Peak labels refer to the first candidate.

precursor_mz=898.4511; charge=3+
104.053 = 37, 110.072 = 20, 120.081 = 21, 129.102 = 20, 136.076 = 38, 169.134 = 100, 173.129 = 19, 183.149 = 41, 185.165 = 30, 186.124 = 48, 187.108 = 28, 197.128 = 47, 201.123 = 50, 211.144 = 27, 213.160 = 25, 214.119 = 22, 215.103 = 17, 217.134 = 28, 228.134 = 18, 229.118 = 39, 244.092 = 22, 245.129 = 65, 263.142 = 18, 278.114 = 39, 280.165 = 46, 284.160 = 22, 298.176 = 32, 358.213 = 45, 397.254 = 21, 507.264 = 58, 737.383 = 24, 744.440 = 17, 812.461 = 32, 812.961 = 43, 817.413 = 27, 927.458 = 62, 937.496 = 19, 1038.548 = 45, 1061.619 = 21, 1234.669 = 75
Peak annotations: 197.13 is y3++ | 737.38 is y6 | 937.50 is y8 | 1038.55 is y9 | 1234.67 is y11 | 213.16 is b2 | 129.10 is y1-H2O | 185.17 is a2 | 280.17 is int. PVT-H2O | 298.18 is int. PVT | 104.05 is imm. M | 120.08 is imm. F
Candidate sequences:
#1 LVLNMAENLDQSMPVTSITNEVFK	very likely
Intensity explained: 30% | Bond coverage: 6 of 23 | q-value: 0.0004 | From protein: Cytokine-like nuclear factor N-PAC (Ndf, Q8T079) | Residues: 558-581 | Protein's organism: Drosophila melanogaster | Neutral mass: 2692.331 Da

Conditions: Sample from Drosophila melanogaster. Digestion protease: trypsin. Note that the data were acquired on Q Exactive with HCD fragmentation.